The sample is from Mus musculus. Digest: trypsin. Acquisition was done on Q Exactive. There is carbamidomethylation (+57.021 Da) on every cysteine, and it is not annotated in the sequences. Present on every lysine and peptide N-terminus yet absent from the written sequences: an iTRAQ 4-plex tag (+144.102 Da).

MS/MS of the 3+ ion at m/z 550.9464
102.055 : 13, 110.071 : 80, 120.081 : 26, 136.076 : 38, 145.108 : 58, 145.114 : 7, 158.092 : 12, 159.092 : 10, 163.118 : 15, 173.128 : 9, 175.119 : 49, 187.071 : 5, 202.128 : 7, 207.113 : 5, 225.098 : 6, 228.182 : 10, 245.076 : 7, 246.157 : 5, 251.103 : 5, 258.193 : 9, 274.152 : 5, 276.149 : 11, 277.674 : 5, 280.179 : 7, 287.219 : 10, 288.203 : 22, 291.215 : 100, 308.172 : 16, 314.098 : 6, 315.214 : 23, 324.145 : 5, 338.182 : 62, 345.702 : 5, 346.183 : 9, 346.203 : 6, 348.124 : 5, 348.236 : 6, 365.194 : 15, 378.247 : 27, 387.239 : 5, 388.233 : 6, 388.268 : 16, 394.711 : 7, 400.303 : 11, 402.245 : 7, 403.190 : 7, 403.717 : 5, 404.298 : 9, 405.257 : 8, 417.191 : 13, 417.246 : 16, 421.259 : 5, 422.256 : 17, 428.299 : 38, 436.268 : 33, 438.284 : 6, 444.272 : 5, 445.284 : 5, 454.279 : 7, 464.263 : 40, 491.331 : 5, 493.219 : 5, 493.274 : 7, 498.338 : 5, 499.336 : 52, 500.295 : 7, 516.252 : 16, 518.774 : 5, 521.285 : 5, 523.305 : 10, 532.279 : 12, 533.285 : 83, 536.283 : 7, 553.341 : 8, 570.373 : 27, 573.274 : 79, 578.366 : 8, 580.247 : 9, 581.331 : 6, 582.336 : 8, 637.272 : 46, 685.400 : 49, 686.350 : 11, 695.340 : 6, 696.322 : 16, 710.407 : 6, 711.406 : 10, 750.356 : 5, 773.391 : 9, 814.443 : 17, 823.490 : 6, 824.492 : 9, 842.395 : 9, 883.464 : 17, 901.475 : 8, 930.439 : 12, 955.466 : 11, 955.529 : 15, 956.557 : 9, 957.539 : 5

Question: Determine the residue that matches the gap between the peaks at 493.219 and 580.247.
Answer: The separation is 87.028, consistent with serine (S) at residue mass 87.032.

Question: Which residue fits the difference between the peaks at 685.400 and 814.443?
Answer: Gap: 129.043 | Match: glutamate (E) | Residue mass: 129.043

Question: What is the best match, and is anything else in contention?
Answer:
- GILAADESIGSM(ox)GNR (high)

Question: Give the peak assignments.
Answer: 102.055: immonium E | 145.108: cleaved tag | 158.092: y1-NH3 | 175.119: y1 | 202.128: b1 | 287.219: a2 | 315.214: b2 | 346.183: y3 | 400.303: a3 | 428.299: b3 | 493.219: y4 | 499.336: b4 | 516.252: y5-CH4SO | 570.373: b5 | 573.274: y6-CH4SO | 580.247: y5 | 637.272: y6 | 685.400: b6 | 750.356: y7 | 773.391: y8-CH4SO | 814.443: b7 | 883.464: b8-H2O | 901.475: b8

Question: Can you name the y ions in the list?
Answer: y1, y3, y4, y5, y6 and y7.

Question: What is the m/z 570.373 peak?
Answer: m/z 570.373 represents b5, namely the first 5 residues (GILAA), charge 1+.